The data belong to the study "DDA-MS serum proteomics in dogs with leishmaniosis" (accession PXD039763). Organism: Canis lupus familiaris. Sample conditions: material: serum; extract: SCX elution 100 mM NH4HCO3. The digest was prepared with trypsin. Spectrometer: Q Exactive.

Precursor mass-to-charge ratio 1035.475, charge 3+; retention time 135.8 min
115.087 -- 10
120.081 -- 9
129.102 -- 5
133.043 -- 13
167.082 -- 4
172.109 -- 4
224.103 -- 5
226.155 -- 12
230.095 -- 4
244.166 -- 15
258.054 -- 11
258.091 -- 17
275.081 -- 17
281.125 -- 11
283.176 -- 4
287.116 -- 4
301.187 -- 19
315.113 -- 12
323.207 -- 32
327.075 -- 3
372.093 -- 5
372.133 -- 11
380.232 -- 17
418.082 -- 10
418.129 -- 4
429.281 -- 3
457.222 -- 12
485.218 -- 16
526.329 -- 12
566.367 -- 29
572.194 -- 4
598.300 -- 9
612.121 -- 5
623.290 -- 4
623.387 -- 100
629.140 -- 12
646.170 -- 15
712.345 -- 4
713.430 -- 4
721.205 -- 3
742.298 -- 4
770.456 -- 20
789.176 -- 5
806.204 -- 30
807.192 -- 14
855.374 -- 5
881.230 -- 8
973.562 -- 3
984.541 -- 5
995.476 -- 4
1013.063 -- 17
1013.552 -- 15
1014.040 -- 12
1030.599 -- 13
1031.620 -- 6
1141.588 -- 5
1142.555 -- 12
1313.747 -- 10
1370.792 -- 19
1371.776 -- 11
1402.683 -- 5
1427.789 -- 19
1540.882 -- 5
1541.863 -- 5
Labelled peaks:
ion	m/z
y2	244.166
y3	429.281
y4	526.329
y5	623.387
y6	770.456
y8	1030.599
y11	1313.747
y12	1370.792
y13	1427.789
y14	1540.882
y19++	1013.063
y21++	1141.588
b2	275.081
y1-H2O	129.102
y2-H2O	226.155
b2-NH3	258.054
b3-NH3	418.082
b5-NH3	646.170
b6-NH3	806.204
a1	133.043
C(cam)P-CO internal	230.095
C(cam)P internal	258.091
PK(cam) internal	283.176
C(cam)PG internal	315.113
NC(cam)P internal	372.133
PPK(cam) internal	380.232
PGC(cam)GL internal	485.218
PC(cam)PGC(cam) internal	572.194
PGC(cam)GLL internal	598.300
immonium F	120.081
Peptide: C(cam)NC(cam)NNC(cam)PC(cam)PGC(cam)GLLGGPSVFIFPPK(cam)PK, moderate
Precursor neutral mass: 3103.403 Da